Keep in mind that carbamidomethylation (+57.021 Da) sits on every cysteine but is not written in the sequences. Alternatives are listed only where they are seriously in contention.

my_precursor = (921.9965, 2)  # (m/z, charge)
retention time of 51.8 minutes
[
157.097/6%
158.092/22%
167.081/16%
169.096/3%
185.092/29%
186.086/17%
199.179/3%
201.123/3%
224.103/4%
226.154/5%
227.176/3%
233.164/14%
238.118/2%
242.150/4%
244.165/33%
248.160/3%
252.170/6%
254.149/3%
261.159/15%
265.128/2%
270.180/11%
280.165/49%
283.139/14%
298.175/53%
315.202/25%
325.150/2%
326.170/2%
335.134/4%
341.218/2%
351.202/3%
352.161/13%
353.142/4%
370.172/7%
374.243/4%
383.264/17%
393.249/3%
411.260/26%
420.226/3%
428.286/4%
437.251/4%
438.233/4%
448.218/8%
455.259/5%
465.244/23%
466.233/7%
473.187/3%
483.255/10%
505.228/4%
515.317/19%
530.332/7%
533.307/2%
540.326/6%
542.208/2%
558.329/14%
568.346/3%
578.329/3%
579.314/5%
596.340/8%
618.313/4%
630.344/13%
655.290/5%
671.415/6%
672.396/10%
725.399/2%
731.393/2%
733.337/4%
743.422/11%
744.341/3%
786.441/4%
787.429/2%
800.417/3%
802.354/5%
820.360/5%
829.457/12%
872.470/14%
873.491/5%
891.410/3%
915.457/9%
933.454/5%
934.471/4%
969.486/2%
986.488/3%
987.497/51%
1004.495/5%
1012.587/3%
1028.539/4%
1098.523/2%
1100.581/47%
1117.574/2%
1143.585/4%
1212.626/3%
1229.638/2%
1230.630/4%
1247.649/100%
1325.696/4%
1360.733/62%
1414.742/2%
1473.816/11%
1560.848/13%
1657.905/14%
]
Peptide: NAPSIIFIDELDSIAPK
Confidence: 50%
Lower-ranked matches: NAPSIIFIDEIDSIAPK (50%)
Mass alone cannot separate the I and L versions.
Identified fragments, assuming the first: 157.097 is internal-PS-CO | 158.092 is a2 | 167.081 is internal-PS-H2O | 169.096 is internal-AP | 185.092 is internal-PS | 186.086 is b2 | 199.179 is internal-II-CO | 201.123 is internal-SI | 226.154 is y2-H2O | 227.176 is internal-II | 233.164 is internal-IF-CO | 244.165 is y2 | 261.159 is internal-IF | 265.128 is b3-H2O | 283.139 is b3 | 298.175 is y3-NH3 | 315.202 is y3 | 352.161 is b4-H2O | 353.142 is b4-NH3 | 370.172 is b4 | 374.243 is internal-IIF | 411.260 is y4-NH3 | 428.286 is y4 | 455.259 is a5 | 465.244 is b5-H2O | 466.233 is b5-NH3 | 473.187 is internal-DELD | 483.255 is b5 | 505.228 is internal-FIDE | 515.317 is y5 | 558.329 is internal-PSIIF | 568.346 is a6 | 578.329 is b6-H2O | 579.314 is b6-NH3 | 596.340 is b6 | 630.344 is y6 | 671.415 is internal-PSIIFI | 725.399 is b7-H2O | 829.457 is y15(2+) | 872.470 is y8 | 969.486 is y9-H2O | 987.497 is y9 | 1229.638 is y11-H2O | 1230.630 is y11-NH3 | 1247.649 is y11 | 1360.733 is y12 | 1473.816 is y13 | 1560.848 is y14 | 1657.905 is y15

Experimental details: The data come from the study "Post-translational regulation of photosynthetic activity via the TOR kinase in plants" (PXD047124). Sample: Nicotiana benthamiana. Protease for the digest: trypsin. Acquisition details: instrument Q Exactive, fragmentation HCD.